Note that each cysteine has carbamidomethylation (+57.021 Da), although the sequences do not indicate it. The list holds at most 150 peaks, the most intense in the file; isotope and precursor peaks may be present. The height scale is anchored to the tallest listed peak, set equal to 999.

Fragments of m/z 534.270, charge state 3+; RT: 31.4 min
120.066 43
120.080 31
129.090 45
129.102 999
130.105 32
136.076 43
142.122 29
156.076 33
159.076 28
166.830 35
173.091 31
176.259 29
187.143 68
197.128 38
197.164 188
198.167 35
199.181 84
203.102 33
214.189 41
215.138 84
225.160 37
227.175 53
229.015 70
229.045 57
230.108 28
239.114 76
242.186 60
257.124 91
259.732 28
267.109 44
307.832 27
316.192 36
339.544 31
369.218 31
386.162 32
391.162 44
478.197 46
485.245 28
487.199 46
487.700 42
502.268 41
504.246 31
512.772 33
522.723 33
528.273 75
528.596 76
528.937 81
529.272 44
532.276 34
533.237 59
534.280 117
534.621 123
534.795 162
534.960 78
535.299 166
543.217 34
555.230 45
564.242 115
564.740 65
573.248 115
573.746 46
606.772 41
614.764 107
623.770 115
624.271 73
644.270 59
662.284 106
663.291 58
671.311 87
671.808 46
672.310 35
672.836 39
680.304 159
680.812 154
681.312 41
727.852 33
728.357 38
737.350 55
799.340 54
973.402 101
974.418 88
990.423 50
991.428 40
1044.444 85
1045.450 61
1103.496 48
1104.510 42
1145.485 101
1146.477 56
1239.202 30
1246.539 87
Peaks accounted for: y(1) (120.066), y(2) (257.124), y(3) (386.162), y(5) (662.284), y(6) (799.340), y(8) (973.402), y(8) 2+ (487.199), y(9) (1044.444), y(9) 2+ (522.723), y(10) (1145.485), y(10) 2+ (573.248), y(11) (1246.539), y(11) 2+ (623.770), y(12) 2+ (680.304), b(2) (242.186), b(12) 2+ (672.836), y(2)-H2O (239.114), y(5)-H2O (644.270), y(6)-H2O 2+ (391.162), y(8)-H2O 2+ (478.197), y(10)-H2O 2+ (564.242), y(11)-H2O 2+ (614.764), y(12)-H2O 2+ (671.311), y(13)-H2O 2+ (727.852), b(2)-NH3 (225.160), a(2) (214.189), precursor-H2O 3+ (528.273), precursor-NH3 3+ (528.596), internal AS (159.076), internal TA (173.091), internal LT-CO (187.143), internal LT-H2O (197.128), internal IL-CO (199.181), internal TT (203.102), internal LT (215.138), internal IL (227.175), internal HE (267.109), internal HEFE (543.217), Imm-F (120.080), y(8) 2+ isotope (487.700), y(10)-H2O 2+ isotope (564.740), y(10) 2+ isotope (573.746), y(11) 2+ isotope (624.271), y(5) isotope (663.291), y(12)-H2O 2+ isotope (671.808), y(12)-H2O 2+ 2nd isotope (672.310), y(12) 2+ isotope (680.812), y(12) 2+ 2nd isotope (681.312), y(13)-H2O 2+ isotope (728.357), y(9) isotope (1045.450)
Sequence: KILTTASSHEFEHT
Reliability: secure
Lower-ranked matches: none
Chemical formula: C70H109N19O24
Intensity explained: 50%
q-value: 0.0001
Source protein: UTP--glucose-1-phosphate uridylyltransferase (UGP2, Q16851)
Protein positions: 38-51
Taxon: Homo sapiens
Measured neutral mass: 1599.788 Da

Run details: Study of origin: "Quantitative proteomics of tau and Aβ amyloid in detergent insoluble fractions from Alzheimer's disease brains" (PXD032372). Species: Homo sapiens. Conditions of this sample: material: frontal cortex; clinical group: Alzheimer's disease. Digestion protease: Lys-N. Spectra were recorded on Orbitrap Eclipse using HCD fragmentation.